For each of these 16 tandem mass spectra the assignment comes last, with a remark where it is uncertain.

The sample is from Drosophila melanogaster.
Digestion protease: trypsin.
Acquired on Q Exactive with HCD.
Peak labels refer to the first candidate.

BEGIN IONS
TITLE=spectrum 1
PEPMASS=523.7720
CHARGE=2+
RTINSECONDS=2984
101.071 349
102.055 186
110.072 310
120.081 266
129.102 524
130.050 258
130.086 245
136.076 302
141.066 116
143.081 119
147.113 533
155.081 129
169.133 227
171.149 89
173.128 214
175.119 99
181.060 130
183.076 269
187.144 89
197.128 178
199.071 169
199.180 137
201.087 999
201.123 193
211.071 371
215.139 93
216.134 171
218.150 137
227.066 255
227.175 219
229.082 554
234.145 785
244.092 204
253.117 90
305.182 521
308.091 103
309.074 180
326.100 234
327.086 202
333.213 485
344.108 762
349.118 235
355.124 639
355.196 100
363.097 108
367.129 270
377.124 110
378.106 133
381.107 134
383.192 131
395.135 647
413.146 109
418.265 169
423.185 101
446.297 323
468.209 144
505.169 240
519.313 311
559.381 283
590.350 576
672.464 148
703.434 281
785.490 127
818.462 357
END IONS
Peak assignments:
y1: 147.11
y2: 218.15
y3: 305.18
y4: 418.27
y5: 519.31
y6: 590.35
y7: 703.43
y8: 818.46
b2: 229.08
b3: 344.11
y1-H2O: 129.10
y1-NH3: 130.09
y2-NH3: 201.12
b2-H2O: 211.07
b3-H2O: 326.10
a1: 130.05
a2: 201.09
Interpretation: [+42.0106]-DADLATISAK (prob. 75%)
Observed mass: 1045.529 Da

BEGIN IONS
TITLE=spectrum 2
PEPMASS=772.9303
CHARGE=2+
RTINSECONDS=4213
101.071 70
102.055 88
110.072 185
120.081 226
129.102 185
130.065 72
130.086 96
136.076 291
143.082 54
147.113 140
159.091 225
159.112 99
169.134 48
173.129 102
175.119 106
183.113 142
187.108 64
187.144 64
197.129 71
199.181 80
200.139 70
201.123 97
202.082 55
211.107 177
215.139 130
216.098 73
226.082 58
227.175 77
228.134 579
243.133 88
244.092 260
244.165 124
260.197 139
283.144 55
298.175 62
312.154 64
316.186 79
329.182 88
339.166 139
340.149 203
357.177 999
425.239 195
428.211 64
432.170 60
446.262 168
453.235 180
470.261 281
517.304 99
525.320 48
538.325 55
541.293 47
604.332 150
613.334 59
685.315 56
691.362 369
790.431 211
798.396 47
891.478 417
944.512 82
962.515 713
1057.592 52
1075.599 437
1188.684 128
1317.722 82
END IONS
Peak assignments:
y1: 147.11
y2: 260.20
y4: 446.26
y6: 604.33
y7: 691.36
y8: 790.43
y9: 891.48
y10: 962.52
y11: 1075.60
y12: 1188.68
y13: 1317.72
b2: 228.13
b3: 357.18
b4: 470.26
y1-H2O: 129.10
y1-NH3: 130.09
y10-H2O: 944.51
y11-H2O: 1057.59
b2-NH3: 211.11
b3-H2O: 339.17
b3-NH3: 340.15
b4-NH3: 453.24
a2: 200.14
a3: 329.18
int(VS-CO): 159.11
int(TV-CO): 173.13
int(TV-H2O): 183.11
int(VS): 187.11
int(LL-CO): 199.18
int(TV): 201.12
int(EL-CO): 215.14
int(SAG): 216.10
int(NE-H2O): 226.08
int(LL): 227.18
int(EL): 243.13
int(NE): 244.09
Imm-E: 102.06
Interpretation: LNELLATVSSAGEIK (prob. 99%)
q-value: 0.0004
Observed mass: 1543.846 Da

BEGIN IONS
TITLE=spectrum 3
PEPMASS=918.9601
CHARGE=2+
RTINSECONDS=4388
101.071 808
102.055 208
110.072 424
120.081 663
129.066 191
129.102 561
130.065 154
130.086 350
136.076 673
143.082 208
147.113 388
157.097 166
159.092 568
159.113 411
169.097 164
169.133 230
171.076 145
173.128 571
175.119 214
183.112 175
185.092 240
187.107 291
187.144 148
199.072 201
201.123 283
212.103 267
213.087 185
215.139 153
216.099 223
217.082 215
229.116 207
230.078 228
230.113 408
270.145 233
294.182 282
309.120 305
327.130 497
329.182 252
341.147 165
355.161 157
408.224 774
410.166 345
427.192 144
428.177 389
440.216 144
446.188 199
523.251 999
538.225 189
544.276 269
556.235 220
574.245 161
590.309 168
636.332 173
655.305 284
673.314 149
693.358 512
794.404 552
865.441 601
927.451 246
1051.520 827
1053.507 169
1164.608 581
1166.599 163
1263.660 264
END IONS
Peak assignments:
y1: 147.11
y2: 294.18
y3: 408.22
y4: 523.25
y5: 636.33
y6: 693.36
y7: 794.40
y8: 865.44
y9: 1051.52
y10: 1164.61
b2: 217.08
b4: 446.19
b5: 574.25
b6: 673.31
y1-H2O: 129.10
y1-NH3: 130.09
b2-H2O: 199.07
b3-H2O: 327.13
b4-H2O: 428.18
b5-H2O: 556.24
b6-H2O: 655.31
a1: 102.06
int(LN[+0.9840]-CO): 201.12
int(QT-H2O): 212.10
int(SQ): 216.10
int(LN[+0.9840]): 229.12
int(N[+0.9840]N): 230.08
int(QT): 230.11
int(TQV): 329.18
Imm-Q: 101.07
Imm-F: 120.08
Imm-W: 159.09
Interpretation: ESQTQVIWATGLN[+0.9840]NFK (prob. 95%)
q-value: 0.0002
Protein: Regulator of chromosome condensation (Rcc1, P25171)
Location: 257-272
Observed mass: 1835.906 Da

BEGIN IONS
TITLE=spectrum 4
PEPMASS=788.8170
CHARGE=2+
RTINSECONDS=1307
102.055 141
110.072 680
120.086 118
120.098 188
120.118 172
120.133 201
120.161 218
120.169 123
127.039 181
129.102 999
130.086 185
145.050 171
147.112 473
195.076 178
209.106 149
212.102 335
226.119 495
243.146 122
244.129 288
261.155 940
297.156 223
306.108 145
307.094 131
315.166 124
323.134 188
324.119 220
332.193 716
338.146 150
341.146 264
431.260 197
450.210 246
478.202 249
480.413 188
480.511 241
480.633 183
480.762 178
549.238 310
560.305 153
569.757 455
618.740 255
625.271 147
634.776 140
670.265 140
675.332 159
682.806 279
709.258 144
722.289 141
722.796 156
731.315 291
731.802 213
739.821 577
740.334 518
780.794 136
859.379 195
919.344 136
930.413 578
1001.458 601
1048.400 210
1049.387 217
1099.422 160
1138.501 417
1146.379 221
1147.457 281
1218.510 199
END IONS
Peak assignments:
y1: 147.11
y2: 261.16
y3: 332.19
y4: 431.26
y5: 560.31
y6: 675.33
y10: 1099.42
y11++: 618.74
y13++: 731.80
b2: 212.10
b3: 341.15
b4: 478.20
b5: 549.24
b10: 1146.38
y1-H2O: 129.10
y1-NH3: 130.09
y2-H2O: 243.15
y2-NH3: 244.13
y3-NH3: 315.17
y8-H3PO4: 859.38
y9-H3PO4: 930.41
y10-H3PO4: 1001.46
y11-H3PO4: 1138.50
y11-H3PO4++: 569.76
y13-H3PO4++: 682.81
y13-H2O++: 722.80
b2-NH3: 195.08
b3-H2O: 323.13
b3-NH3: 324.12
b9-H3PO4: 919.34
b10-H3PO4: 1048.40
b11-H3PO4: 1147.46
b12-H3PO4: 1218.51
a4: 450.21
precursor-H3PO4++: 739.82
int(EHA): 338.15
Imm-E: 102.06
Imm-H: 110.07
Interpretation: NPEHAAS[+79.9663]DDEVANK (prob. 98%)
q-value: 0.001
Protein: IP09724p (Dmel\CG15877, Q9W019)
Location: 24-37
Observed mass: 1575.619 Da

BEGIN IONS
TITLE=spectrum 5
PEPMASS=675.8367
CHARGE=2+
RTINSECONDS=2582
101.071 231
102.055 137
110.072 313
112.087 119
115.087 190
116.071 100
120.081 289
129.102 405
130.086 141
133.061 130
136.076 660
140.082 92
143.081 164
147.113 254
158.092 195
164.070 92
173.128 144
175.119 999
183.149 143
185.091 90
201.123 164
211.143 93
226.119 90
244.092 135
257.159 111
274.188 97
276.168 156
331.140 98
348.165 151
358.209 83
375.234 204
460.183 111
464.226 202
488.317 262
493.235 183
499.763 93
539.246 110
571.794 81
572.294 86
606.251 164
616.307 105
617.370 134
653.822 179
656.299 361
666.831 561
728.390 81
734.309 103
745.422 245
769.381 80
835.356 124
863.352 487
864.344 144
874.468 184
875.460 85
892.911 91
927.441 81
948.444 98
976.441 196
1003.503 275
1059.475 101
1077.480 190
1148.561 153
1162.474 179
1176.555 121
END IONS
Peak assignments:
y1: 175.12
y2: 274.19
y3: 375.23
y4: 488.32
y5: 617.37
y6: 745.42
y7: 874.47
y8: 1003.50
b2: 348.17
b4: 606.25
b5: 734.31
b6: 863.35
b7: 976.44
b8: 1077.48
b8++: 539.25
b9: 1176.56
y1-NH3: 158.09
y2-NH3: 257.16
y3-NH3: 358.21
y6-NH3: 728.39
y9-NH3++: 571.79
b2-NH3: 331.14
b3-NH3: 460.18
b8-H2O: 1059.48
a1: 164.07
a6: 835.36
a7: 948.44
a9: 1148.56
precursor-H2O++: 666.83
int(TV-CO): 173.13
int(TV): 201.12
Imm-Q: 101.07
Imm-E: 102.06
Imm-R-NH3: 112.09
Imm-Y: 136.08
y9-NH3++ iso1: 572.29
Interpretation: [+27.9949]-YREEQEITVR (prob. 80%)
Observed mass: 1349.659 Da

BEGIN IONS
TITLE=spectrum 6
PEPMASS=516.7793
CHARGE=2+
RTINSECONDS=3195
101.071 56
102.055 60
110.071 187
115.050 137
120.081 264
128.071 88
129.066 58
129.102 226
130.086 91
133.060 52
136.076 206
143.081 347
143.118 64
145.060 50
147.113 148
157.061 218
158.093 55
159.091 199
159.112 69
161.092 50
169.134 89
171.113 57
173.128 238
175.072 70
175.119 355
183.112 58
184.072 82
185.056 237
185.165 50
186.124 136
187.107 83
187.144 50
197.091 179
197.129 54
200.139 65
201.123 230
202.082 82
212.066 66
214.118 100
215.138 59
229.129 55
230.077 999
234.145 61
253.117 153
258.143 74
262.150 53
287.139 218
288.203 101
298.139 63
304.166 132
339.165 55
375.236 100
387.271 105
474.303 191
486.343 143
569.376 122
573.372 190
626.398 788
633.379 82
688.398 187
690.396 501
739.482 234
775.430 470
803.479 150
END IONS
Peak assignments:
y1: 175.12
y2: 288.20
y3: 387.27
y4: 486.34
y5: 633.38
y6: 690.40
y7: 803.48
b2: 230.08
y1-NH3: 158.09
y5-CH4SO: 569.38
y6-CH4SO: 626.40
y7-CH4SO: 739.48
b2-H2O: 212.07
a2: 202.08
Interpretation: NN[+0.9840]IGM[+15.9949]VVIR (prob. 60%) / N[+0.9840]NIGM[+15.9949]VVIR (prob. 40%)
The peaks do not settle the modification site.
Protein: Probable small nuclear ribonucleoprotein G (SNRPG, Q9VXE0)
Location: 55-63
Observed mass: 1031.544 Da

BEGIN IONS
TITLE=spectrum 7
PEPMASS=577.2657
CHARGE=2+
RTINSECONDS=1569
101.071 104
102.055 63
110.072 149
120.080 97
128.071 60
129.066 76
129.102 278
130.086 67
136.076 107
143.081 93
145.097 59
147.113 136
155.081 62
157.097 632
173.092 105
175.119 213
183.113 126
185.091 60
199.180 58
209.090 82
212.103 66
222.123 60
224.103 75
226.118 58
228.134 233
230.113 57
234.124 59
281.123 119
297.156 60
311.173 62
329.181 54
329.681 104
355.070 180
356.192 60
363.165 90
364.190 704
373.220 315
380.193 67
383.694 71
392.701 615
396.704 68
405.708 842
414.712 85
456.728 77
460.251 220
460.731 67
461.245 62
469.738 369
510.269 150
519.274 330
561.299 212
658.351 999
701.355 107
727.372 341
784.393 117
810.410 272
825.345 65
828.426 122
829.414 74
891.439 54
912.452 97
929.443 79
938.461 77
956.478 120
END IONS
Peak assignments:
y1: 175.12
y3: 373.22
y4: 460.25
y5: 561.30
y6: 658.35
y6++: 329.68
y7: 825.35
b2: 157.10
b3: 228.13
b4: 329.18
y3-NH3: 356.19
y7-H3PO4: 727.37
y7-H3PO4++: 364.19
y8-H3PO4: 828.43
y8-H3PO4++: 414.71
y10-H3PO4: 956.48
b4-H2O: 311.17
a2: 129.10
int(GA-CO): 101.07
int(GA): 129.07
int(AT-CO): 145.10
int(AT-H2O): 155.08
int(AT): 173.09
int(SP): 185.09
int(GAT-H2O): 212.10
int(GAT): 230.11
Interpretation: VGATS[+79.9663]PTSPTR (prob. 99%)
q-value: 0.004
Protein: Lamin-C (LamC, Q03427)
Location: 30-40
Observed mass: 1152.517 Da

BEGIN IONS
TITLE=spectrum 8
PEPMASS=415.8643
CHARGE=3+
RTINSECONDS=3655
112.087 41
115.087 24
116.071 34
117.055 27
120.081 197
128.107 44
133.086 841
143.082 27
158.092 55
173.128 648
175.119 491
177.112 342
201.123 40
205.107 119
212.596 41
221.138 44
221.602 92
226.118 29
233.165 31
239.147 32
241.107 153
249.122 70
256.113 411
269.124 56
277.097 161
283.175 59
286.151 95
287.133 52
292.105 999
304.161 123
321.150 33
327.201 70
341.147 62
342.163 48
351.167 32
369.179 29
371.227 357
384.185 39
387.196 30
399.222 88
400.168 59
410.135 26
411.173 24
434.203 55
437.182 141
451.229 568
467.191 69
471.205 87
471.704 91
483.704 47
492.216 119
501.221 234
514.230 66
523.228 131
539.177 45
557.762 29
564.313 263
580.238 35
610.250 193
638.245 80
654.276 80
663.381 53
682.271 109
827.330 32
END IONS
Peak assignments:
y1: 175.12
y2: 304.16
y3: 451.23
y3++: 226.12
y4: 564.31
y5: 663.38
b2: 201.12
b7: 682.27
y1-NH3: 158.09
y2-H2O: 286.15
y2-NH3: 287.13
y3-NH3: 434.20
y6-NH3++: 400.17
y9-H2O++: 514.23
a2: 173.13
a7: 654.28
Imm-R-NH3: 112.09
Imm-F: 120.08
Interpretation: SLGTADVIFER with a calcium ion in place of two protons (+37.947 Da) (unlocalised) (prob. 90%)
Protein: LD24793p (Ref1, Q9V3E7)
Location: 148-158
Observed mass: 1244.571 Da

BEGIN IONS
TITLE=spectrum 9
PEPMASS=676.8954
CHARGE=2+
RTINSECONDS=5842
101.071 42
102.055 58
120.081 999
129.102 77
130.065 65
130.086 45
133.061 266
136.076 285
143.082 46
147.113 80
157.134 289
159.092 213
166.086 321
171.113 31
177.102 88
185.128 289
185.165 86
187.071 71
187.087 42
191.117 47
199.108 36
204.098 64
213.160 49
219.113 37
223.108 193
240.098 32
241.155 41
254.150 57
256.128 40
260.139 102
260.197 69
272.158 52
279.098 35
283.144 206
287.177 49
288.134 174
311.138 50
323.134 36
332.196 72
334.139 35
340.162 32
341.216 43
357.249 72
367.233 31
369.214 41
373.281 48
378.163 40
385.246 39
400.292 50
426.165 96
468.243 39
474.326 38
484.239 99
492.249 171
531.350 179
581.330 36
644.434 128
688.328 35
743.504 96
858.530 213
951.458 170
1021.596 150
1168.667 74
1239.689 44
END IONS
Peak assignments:
y1: 147.11
y2: 260.20
y3: 373.28
y4: 474.33
y5: 531.35
y6: 644.43
y7: 743.50
y8: 858.53
y9: 1021.60
y10: 1168.67
y11: 1239.69
b2: 185.13
b3: 332.20
y1-H2O: 129.10
y1-NH3: 130.09
a2: 157.13
int(LG): 171.11
int(VL-CO): 185.17
int(AF-CO): 191.12
int(VL): 213.16
int(AF): 219.11
int(YD): 279.10
int(FY-CO): 283.14
int(FY): 311.14
int(LGTL): 385.25
int(FYD): 426.17
Imm-F: 120.08
Imm-Y: 136.08
Interpretation: LAFYDVLGTLIK (prob. 99%)
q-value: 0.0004
Observed mass: 1351.776 Da

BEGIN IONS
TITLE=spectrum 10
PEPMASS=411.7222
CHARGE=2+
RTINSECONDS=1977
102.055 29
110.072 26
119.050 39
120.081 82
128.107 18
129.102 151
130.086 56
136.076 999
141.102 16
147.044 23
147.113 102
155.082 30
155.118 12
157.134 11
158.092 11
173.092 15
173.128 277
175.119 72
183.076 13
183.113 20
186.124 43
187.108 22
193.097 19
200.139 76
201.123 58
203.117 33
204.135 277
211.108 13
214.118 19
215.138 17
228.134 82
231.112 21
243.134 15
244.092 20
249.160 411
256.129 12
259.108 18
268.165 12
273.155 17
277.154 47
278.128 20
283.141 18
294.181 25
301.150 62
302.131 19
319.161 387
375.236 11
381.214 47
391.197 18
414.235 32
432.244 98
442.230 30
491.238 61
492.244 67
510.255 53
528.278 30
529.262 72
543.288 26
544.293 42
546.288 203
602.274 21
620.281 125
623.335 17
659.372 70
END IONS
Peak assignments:
y1: 147.11
y2: 204.14
y3: 319.16
y4: 432.24
y5: 546.29
y6: 659.37
b2: 277.15
b3: 391.20
y1-H2O: 129.10
y1-NH3: 130.09
y2-H2O: 186.12
y2-NH3: 187.11
y3-H2O: 301.15
y3-NH3: 302.13
y4-H2O: 414.24
y5-NH3: 529.26
a2: 249.16
int(IN-CO): 200.14
int(IN): 228.13
Imm-Y: 136.08
Interpretation: YINLN[+0.9840]GK (prob. 99%)
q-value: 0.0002
Observed mass: 821.430 Da

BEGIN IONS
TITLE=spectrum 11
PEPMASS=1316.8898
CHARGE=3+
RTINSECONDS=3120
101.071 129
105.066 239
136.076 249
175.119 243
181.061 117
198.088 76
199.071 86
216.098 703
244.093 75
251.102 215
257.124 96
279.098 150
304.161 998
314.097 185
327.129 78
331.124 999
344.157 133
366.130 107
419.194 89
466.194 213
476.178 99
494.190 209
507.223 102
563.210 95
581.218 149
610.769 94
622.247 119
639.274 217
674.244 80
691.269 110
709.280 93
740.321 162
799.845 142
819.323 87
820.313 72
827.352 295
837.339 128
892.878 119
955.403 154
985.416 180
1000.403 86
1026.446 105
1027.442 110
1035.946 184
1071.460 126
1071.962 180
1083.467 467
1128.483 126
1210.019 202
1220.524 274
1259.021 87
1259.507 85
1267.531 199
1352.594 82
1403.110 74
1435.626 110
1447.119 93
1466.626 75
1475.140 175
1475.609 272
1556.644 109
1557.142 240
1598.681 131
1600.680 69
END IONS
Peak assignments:
y1: 175.12
y2: 304.16
y3: 419.19
y5: 639.27
y6: 740.32
y7: 827.35
y8: 955.40
y9: 1026.45
y10: 1083.47
y11: 1220.52
y11++: 610.77
y13: 1435.63
y14: 1598.68
y14++: 799.85
y16++: 892.88
y18++: 985.42
y19++: 1035.95
y20++: 1071.46
y21++: 1128.48
y22++: 1210.02
y23++: 1267.53
y25++: 1352.59
y26++: 1403.11
y28++: 1475.14
y29++: 1556.64
b2: 216.10
b3: 331.12
b4: 494.19
b5: 581.22
b6: 709.28
b7: 837.34
b8: 1000.40
y5-NH3: 622.25
y19-NH3++: 1027.44
y23-NH3++: 1259.02
y28-NH3++: 1466.63
b2-H2O: 198.09
b2-NH3: 199.07
b3-NH3: 314.10
b4-H2O: 476.18
b5-H2O: 563.21
b6-H2O: 691.27
b7-H2O: 819.32
b7-NH3: 820.31
a4: 466.19
int(QD): 244.09
int(YS): 251.10
int(QQ): 257.12
int(DY): 279.10
int(SQQ): 344.16
int(DYS): 366.13
int(YSQQ): 507.22
Imm-Q: 101.07
Imm-Y: 136.08
y20++ iso1: 1071.96
y29++ iso1: 1557.14
Interpretation: SQDYSQQYGSTAVDYNATGQADYSQHGAQSTGYDER (prob. 99%)
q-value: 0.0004
Observed mass: 3947.648 Da

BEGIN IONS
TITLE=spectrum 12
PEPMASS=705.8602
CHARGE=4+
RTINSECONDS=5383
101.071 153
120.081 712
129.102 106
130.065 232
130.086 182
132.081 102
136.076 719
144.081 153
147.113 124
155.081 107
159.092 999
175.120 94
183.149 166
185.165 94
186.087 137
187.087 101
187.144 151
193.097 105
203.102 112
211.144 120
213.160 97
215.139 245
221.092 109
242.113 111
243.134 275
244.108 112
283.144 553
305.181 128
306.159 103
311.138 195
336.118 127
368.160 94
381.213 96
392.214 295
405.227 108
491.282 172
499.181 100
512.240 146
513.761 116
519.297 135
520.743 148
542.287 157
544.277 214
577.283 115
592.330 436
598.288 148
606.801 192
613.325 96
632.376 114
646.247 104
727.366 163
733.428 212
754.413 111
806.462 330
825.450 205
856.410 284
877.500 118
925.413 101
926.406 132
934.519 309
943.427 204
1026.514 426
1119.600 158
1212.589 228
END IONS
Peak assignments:
y1: 175.12
y2: 306.16
y3: 405.23
y4: 542.29
y5: 613.33
y6: 727.37
y7: 856.41
y9: 1026.51
y9++: 513.76
y10: 1212.59
y10++: 606.80
b2: 186.09
b9: 943.43
b10++: 520.74
b11++: 577.28
y10-NH3++: 598.29
b9-H2O: 925.41
b9-NH3: 926.41
a1: 101.07
int(SGP): 242.11
Imm-F: 120.08
Imm-W: 159.09
Interpretation: QGDHFTLSGPLVLEIWGIENAHVMR as its M+1 isotope (prob. 99%)
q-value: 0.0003
Observed mass: 2819.412 Da (M+1 peak)

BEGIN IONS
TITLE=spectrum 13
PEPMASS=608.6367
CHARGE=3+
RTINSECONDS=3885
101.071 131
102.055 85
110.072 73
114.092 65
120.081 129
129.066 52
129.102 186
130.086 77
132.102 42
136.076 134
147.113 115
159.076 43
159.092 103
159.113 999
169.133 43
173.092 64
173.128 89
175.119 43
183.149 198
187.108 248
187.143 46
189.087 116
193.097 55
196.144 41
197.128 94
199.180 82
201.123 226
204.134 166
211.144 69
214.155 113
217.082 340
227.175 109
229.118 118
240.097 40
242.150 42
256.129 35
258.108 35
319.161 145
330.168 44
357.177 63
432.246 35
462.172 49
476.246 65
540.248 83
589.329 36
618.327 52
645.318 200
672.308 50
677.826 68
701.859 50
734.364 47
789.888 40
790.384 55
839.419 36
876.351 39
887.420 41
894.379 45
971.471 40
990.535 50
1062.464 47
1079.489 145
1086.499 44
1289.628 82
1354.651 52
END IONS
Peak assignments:
y1: 147.11
y4: 476.25
y5: 589.33
y7: 839.42
y12: 1354.65
y12++: 677.83
y13++: 734.36
b2: 229.12
b3: 357.18
y1-H2O: 129.10
y1-NH3: 130.09
y3-NH3++: 173.09
y14-NH3++: 789.89
a2: 201.12
Imm-Q: 101.07
Imm-E: 102.06
y14-NH3++ iso1: 790.38
Interpretation: VEQISAEDIDLINSQK with a sodium ion in place of a proton (+21.982 Da) (unlocalised) (prob. 40%)
Observed mass: 1822.888 Da

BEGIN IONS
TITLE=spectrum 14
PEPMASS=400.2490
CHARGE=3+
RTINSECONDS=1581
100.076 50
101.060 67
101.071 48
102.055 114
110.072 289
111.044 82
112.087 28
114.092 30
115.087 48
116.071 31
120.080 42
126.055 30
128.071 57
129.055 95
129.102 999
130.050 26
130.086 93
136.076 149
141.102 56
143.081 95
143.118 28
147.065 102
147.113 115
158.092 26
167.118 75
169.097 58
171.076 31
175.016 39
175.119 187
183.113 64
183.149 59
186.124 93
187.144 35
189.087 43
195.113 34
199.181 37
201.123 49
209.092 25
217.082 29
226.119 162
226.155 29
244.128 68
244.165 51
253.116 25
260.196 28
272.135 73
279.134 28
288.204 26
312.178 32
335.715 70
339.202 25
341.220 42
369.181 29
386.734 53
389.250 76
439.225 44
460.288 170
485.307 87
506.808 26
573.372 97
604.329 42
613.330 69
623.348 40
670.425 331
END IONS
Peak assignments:
y1: 175.12
y2: 288.20
y3: 389.25
y4: 460.29
y5: 573.37
y6: 670.43
y6++: 335.72
y9++: 506.81
b2: 186.12
y1-NH3: 158.09
b2-NH3: 169.10
Imm-R-NH3: 112.09
Interpretation: GKVDKPLATLR as its M+1 isotope (prob. 99%)
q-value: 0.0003
Observed mass: 1197.725 Da (M+1 peak)

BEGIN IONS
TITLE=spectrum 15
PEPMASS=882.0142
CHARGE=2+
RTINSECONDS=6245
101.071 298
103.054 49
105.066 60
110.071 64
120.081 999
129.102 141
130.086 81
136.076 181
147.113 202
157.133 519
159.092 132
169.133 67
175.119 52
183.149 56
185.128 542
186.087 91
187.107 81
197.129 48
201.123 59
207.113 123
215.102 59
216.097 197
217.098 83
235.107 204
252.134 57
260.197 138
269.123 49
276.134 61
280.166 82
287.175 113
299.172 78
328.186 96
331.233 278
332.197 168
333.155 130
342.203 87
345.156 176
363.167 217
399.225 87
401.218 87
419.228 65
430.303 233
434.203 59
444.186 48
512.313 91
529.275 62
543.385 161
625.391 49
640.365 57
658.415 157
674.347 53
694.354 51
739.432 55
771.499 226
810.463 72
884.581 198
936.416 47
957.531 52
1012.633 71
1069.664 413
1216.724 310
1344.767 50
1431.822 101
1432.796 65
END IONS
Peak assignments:
y1: 147.11
y2: 260.20
y3: 331.23
y4: 430.30
y5: 543.39
y6: 658.42
y7: 771.50
y8: 884.58
y9: 1012.63
y10: 1069.66
y11: 1216.72
y13: 1431.82
b2: 185.13
b3: 332.20
b4: 419.23
b6: 694.35
b13: 1432.80
y1-H2O: 129.10
y1-NH3: 130.09
b4-H2O: 401.22
b5-H2O: 529.28
a2: 157.13
int(GQ): 186.09
int(FS-CO): 207.11
int(SQ): 216.10
int(FS-H2O): 217.10
int(FS): 235.11
int(QF): 276.13
int(GQI): 299.17
int(DIV): 328.19
int(QFG): 333.16
int(ILD): 342.20
int(FSQ-H2O): 345.16
int(FSQ): 363.17
int(DIVA): 399.23
Imm-Q: 101.07
Imm-F: 120.08
Interpretation: AIFSQFGQILDIVALK (prob. 90%)
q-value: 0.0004
Protein: U1 small nuclear ribonucleoprotein A (snf, P43332)
Location: 29-44
Observed mass: 1762.014 Da

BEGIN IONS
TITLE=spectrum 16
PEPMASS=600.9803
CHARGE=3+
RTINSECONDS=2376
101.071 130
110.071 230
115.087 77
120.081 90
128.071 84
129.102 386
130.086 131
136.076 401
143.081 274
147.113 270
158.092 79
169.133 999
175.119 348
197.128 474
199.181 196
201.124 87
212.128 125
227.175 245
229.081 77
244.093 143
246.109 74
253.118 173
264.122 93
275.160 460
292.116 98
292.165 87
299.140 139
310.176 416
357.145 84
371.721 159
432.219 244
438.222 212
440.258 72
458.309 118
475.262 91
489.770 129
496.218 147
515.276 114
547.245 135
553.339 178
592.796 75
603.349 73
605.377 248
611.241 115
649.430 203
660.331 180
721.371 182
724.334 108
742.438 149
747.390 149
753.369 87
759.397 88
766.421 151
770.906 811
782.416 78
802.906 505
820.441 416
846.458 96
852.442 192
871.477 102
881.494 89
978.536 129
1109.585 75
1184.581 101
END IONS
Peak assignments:
y1: 175.12
y4: 496.22
y5: 611.24
y6: 724.33
y13++: 753.37
y14++: 802.91
y15++: 852.44
b2: 197.13
b5: 553.34
b9: 978.54
b9++: 489.77
y1-NH3: 158.09
y4-CH4SO: 432.22
y5-CH4SO: 547.25
y6-CH4SO: 660.33
y7-CH4SO: 759.40
y11-CH4SO: 1184.58
y13-CH4SO++: 721.37
y14-CH4SO++: 770.91
y15-CH4SO++: 820.44
a2: 169.13
Imm-Q: 101.07
Interpretation: PVVTRPEAQVIDM[+15.9949]SSR (prob. 99%)
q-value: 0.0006
Protein: Cytokine-like nuclear factor N-PAC (Ndf, Q8T079)
Location: 287-302
Observed mass: 1799.919 Da